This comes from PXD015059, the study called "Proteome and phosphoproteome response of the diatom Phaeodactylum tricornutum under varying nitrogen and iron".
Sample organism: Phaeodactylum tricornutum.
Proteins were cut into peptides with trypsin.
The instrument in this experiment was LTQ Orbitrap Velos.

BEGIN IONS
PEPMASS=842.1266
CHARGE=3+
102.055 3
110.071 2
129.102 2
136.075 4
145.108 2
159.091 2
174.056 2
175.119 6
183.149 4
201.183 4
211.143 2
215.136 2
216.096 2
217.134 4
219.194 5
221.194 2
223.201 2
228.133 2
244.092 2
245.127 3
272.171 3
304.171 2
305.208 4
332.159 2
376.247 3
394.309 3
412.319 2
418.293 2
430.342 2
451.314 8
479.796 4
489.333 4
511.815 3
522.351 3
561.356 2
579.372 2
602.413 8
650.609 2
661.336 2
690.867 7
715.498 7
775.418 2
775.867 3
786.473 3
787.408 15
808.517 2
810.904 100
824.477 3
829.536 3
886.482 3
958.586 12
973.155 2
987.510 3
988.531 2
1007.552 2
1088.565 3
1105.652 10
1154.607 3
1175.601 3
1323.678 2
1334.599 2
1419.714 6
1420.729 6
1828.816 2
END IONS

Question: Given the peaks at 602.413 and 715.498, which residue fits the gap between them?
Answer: Difference 113.085, in line with leucine or isoleucine (L/I) (residue mass 113.084).

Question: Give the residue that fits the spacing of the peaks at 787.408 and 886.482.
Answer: Difference 99.074, in line with valine (V) (residue mass 99.068).

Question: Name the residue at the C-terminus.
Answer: R = arginine.

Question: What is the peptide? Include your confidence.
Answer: (itraq8)-ALLLNEFPFSTTVPESWIR [firm]

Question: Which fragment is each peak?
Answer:
175.12  y1
787.41  y6
886.48  y7
987.51  y8
1088.57  y9
1175.60  y10
1419.71  y12
376.25  b1
489.33  b2
602.41  b3
715.50  b4
829.54  b5
958.59  b6
1105.65  b7
332.16  internal PFS
102.06  imm. E
159.09  imm. W
1420.73  y12 isotope